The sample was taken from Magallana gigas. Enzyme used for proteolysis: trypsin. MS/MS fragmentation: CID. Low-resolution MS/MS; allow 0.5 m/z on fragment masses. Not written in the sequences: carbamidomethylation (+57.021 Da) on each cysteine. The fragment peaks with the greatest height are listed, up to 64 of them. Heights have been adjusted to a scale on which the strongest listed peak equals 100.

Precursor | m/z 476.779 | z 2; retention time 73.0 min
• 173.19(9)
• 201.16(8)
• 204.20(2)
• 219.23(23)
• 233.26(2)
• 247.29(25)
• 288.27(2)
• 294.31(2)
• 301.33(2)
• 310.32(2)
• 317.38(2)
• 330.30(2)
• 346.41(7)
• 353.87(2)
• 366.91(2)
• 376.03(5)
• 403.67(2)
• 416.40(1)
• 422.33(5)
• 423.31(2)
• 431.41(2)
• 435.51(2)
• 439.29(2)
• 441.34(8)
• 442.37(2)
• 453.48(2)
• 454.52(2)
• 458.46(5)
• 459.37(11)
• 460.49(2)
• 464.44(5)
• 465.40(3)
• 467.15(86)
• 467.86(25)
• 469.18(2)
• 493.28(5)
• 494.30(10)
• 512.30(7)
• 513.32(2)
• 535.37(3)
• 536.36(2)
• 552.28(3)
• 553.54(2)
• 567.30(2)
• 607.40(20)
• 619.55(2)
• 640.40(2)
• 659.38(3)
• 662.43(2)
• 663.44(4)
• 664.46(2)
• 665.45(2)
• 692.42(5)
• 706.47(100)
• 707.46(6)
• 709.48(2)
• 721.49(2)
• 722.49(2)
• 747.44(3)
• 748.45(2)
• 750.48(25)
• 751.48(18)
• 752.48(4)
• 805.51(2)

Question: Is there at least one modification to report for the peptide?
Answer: Modifications to report: none.

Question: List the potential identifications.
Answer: FVVISPYK
Posterior probability: 98%

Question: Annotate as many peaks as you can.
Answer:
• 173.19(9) none
• 201.16(8) none
• 204.20(2) none
• 219.23(23) a2
• 233.26(2) none
• 247.29(25) b2
• 288.27(2) none
• 294.31(2) none
• 301.33(2) none
• 310.32(2) none
• 317.38(2) none
• 330.30(2) none
• 346.41(7) b3
• 353.87(2) y6^2
• 366.91(2) none
• 376.03(5) none
• 403.67(2) none
• 416.40(1) none
• 422.33(5) none
• 423.31(2) none
• 431.41(2) none
• 435.51(2) none
• 439.29(2) none
• 441.34(8) b4-H2O
• 442.37(2) b4-H2O M+1
• 453.48(2) none
• 454.52(2) none
• 458.46(5) none
• 459.37(11) b4
• 460.49(2) b4 M+1
• 464.44(5) none
• 465.40(3) none
• 467.15(86) none
• 467.86(25) p-H2O^2
• 469.18(2) none
• 493.28(5) none
• 494.30(10) y4
• 512.30(7) none
• 513.32(2) none
• 535.37(3) none
• 536.36(2) none
• 552.28(3) none
• 553.54(2) none
• 567.30(2) none
• 607.40(20) y5
• 619.55(2) none
• 640.40(2) none
• 659.38(3) none
• 662.43(2) none
• 663.44(4) none
• 664.46(2) none
• 665.45(2) none
• 692.42(5) none
• 706.47(100) y6
• 707.46(6) y6 M+1
• 709.48(2) none
• 721.49(2) none
• 722.49(2) none
• 747.44(3) none
• 748.45(2) none
• 750.48(25) none
• 751.48(18) none
• 752.48(4) none
• 805.51(2) none